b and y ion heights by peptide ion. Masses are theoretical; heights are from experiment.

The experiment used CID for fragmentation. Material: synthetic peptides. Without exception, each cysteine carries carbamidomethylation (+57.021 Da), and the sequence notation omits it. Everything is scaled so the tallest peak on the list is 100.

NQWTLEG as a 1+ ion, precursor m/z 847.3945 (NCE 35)
243.109 3 = b(2)
318.166 1 = y(3)
429.188 19 = b(3)
530.236 31 = b(4)
605.293 18 = y(5)
643.320 34 = b(5)
733.352 2 = y(6)
772.362 100 = b(6)

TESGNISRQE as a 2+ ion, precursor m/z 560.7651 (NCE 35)
231.098 36 = b(2)
276.119 8 = y(2)
318.130 5 = b(3)
432.220 23 = y(3)
445.720 17 = y(8)²⁺
487.239 22 = b(9)²⁺
489.194 6 = b(5)
510.241 4 = y(9)²⁺
519.252 100 = y(4)
602.278 28 = b(6)
632.336 19 = y(5)
746.379 13 = y(6)
803.401 19 = y(7)
845.411 18 = b(8)
890.433 95 = y(8)
973.470 5 = b(9)

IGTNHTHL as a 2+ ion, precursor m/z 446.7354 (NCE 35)
171.113 3 = b(2)
269.161 6 = y(2)
272.160 3 = b(3)
311.159 2 = y(5)²⁺
361.683 21 = y(6)²⁺
370.208 10 = y(3)
381.188 75 = b(7)²⁺
386.203 3 = b(4)
390.193 100 = y(7)²⁺
507.267 6 = y(4)
523.262 8 = b(5)
621.310 6 = y(5)
624.310 3 = b(6)
722.358 7 = y(6)
761.369 8 = b(7)
779.379 13 = y(7)

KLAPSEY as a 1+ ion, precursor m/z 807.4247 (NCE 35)
311.124 3 = y(2)
313.223 7 = b(3)
398.156 4 = y(3)
410.276 1 = b(4)
495.209 100 = y(4)
497.308 3 = b(5)
566.246 45 = y(5)
626.351 36 = b(6)
679.330 4 = y(6)

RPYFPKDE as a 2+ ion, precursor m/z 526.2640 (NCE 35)
254.161 17 = b(2)
263.087 19 = y(2)
282.650 1 = b(4)²⁺
331.176 2 = b(5)²⁺
391.182 4 = y(3)
395.224 9 = b(6)²⁺
399.687 11 = y(6)²⁺
417.224 14 = b(3)
448.213 8 = y(7)²⁺
452.737 100 = b(7)²⁺
488.235 34 = y(4)
564.293 74 = b(4)
635.304 7 = y(5)
661.346 5 = b(5)
789.441 40 = b(6)
798.367 4 = y(6)
895.420 5 = y(7)
904.468 2 = b(7)

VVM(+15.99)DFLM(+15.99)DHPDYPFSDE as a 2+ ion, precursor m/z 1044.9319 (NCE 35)
346.180 4 = b(3)
350.119 2 = y(3)
461.206 4 = b(4)
497.188 2 = y(4)
594.241 79 = y(5)
608.275 9 = b(5)
609.270 2 = b(10)²⁺
611.238 2 = y(10)²⁺
721.359 9 = b(6)
741.298 1 = y(12)²⁺
748.315 6 = b(12)²⁺
757.304 21 = y(6)
796.842 2 = b(13)²⁺
814.832 7 = y(13)²⁺
868.394 6 = b(7)
870.376 43 = b(14)²⁺
872.331 8 = y(7)
913.892 35 = b(15)²⁺
945.863 40 = y(15)²⁺
969.384 9 = y(8)
971.405 46 = b(16)²⁺
983.421 15 = b(8)
995.398 12 = y(16)²⁺
1106.443 5 = y(9)
1120.480 13 = b(9)
1221.469 10 = y(10)
1332.560 21 = b(11)
1368.505 24 = y(11)
1481.589 13 = y(12)
1495.623 100 = b(12)
1592.676 2 = b(13)
1628.657 5 = y(13)
1739.744 10 = b(14)
1743.684 5 = y(14)
1890.720 1 = y(15)

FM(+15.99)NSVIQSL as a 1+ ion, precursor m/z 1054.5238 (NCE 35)
295.111 1 = b(2)
347.193 1 = y(3)
409.154 23 = b(3)
460.277 9 = y(4)
496.186 21 = b(4)
559.345 7 = y(5)
595.254 63 = b(5)
646.377 19 = y(6)
708.339 80 = b(6)
760.420 21 = y(7)
836.397 100 = b(7)
907.455 2 = y(8)
923.429 76 = b(8)

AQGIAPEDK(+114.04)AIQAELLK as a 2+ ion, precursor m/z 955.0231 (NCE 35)
370.208 3 = b(4)
373.281 4 = y(3)
441.246 8 = b(5)
502.324 3 = y(4)
538.298 1 = b(6)
548.275 1 = b(10)²⁺
573.361 7 = y(5)
667.341 2 = b(7)
686.378 3 = y(11)²⁺
701.419 14 = y(6)
704.365 1 = b(13)²⁺
734.904 78 = y(12)²⁺
770.422 38 = y(13)²⁺
782.368 6 = b(8)
814.503 10 = y(7)
825.428 4 = b(15)²⁺
826.965 4 = y(14)²⁺
855.475 36 = y(15)²⁺
881.970 5 = b(16)²⁺
885.540 11 = y(8)
919.505 3 = y(16)²⁺
1024.506 4 = b(9)
1095.543 3 = b(10)
1127.678 15 = y(9)
1208.627 9 = b(11)
1242.705 10 = y(10)
1336.686 4 = b(12)
1371.748 3 = y(11)
1407.723 3 = b(13)
1468.801 100 = y(12)
1536.765 3 = b(14)
1539.838 29 = y(13)
1649.849 3 = b(15)
1709.943 3 = y(15)
1762.933 1 = b(16)

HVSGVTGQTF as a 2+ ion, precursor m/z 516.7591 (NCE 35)
166.086 10 = y(1)
267.134 32 = y(2)
434.220 100 = b(9)²⁺
452.214 6 = y(4)
480.257 35 = b(5)
553.262 29 = y(5)
581.304 13 = b(6)
766.384 52 = b(8)
867.432 29 = b(9)

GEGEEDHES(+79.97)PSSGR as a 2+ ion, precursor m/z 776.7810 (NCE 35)
232.140 1 = y(2)
319.172 10 = y(3)
400.153 1 = y(7)²⁺
406.204 3 = y(4)
468.682 2 = y(8)²⁺
503.257 100 = y(5)
590.717 15 = y(10)²⁺
617.205 9 = b(6)
617.698 2 = b(11)²⁺
670.256 8 = y(6)
683.749 38 = y(12)²⁺
689.725 2 = b(13)²⁺
748.270 3 = y(13)²⁺
754.264 18 = b(7)
799.298 4 = y(7)
883.306 29 = b(8)
936.357 19 = y(8)
1050.305 11 = b(9)
1051.384 8 = y(9)
1180.427 1 = y(10)
1234.390 1 = b(11)
1321.422 1 = b(12)
1378.443 1 = b(13)

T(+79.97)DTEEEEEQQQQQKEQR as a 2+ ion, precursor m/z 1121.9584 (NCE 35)
432.220 8 = y(3)
560.315 6 = y(4)
665.329 3 = y(10)²⁺
688.374 5 = y(5)
729.850 8 = y(11)²⁺
785.224 5 = b(6)
794.372 10 = y(12)²⁺
816.432 10 = y(6)
858.893 10 = y(13)²⁺
914.266 2 = b(7)
923.414 4 = y(14)²⁺
944.491 7 = y(7)
970.873 1 = b(15)²⁺
973.938 100 = y(15)²⁺
1031.451 36 = y(16)²⁺
1043.309 4 = b(8)
1072.549 9 = y(8)
1200.608 13 = y(9)
1329.651 11 = y(10)
1458.693 6 = y(11)
1587.736 1 = y(12)
1811.697 1 = b(14)
1940.739 2 = b(15)

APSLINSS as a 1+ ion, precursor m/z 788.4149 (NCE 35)
256.129 5 = b(3)
307.125 6 = y(3)
369.213 27 = b(4)
420.209 20 = y(4)
482.297 100 = b(5)
533.293 17 = y(5)
596.340 64 = b(6)
620.325 11 = y(6)
683.372 58 = b(7)
717.378 8 = y(7)

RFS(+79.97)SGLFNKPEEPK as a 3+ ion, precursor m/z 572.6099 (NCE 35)
244.166 99 = y(2)
300.155 6 = y(5)²⁺
304.177 33 = b(2)
364.203 8 = y(6)²⁺
373.208 47 = y(3)
421.224 16 = y(7)²⁺
438.194 1 = b(7)²⁺
471.175 9 = b(3)
494.759 22 = y(8)²⁺
495.216 11 = b(8)²⁺
502.251 16 = y(4)
551.301 14 = y(9)²⁺
558.207 13 = b(4)
559.263 10 = b(9)²⁺
579.811 3 = y(10)²⁺
599.304 100 = y(5)
607.790 2 = b(10)²⁺
615.229 9 = b(5)
623.327 61 = y(11)²⁺
672.311 18 = b(11)²⁺
706.826 6 = y(12)²⁺
727.398 19 = y(6)
728.313 78 = b(6)
736.832 76 = b(12)²⁺
780.361 6 = y(13)²⁺
785.359 6 = b(13)²⁺
841.441 19 = y(7)
875.381 30 = b(7)
988.510 5 = y(8)
989.424 31 = b(8)
1117.519 3 = b(9)

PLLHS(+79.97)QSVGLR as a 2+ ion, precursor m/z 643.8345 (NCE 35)
211.144 2 = b(2)
324.228 2 = b(3)
345.224 3 = y(3)
444.293 3 = y(4)
461.287 3 = b(4)
482.224 3 = y(8)²⁺
531.325 3 = y(5)
538.766 4 = y(9)²⁺
595.308 100 = y(10)²⁺
659.383 2 = y(6)
826.382 4 = y(7)
942.444 1 = b(8)
963.441 2 = y(8)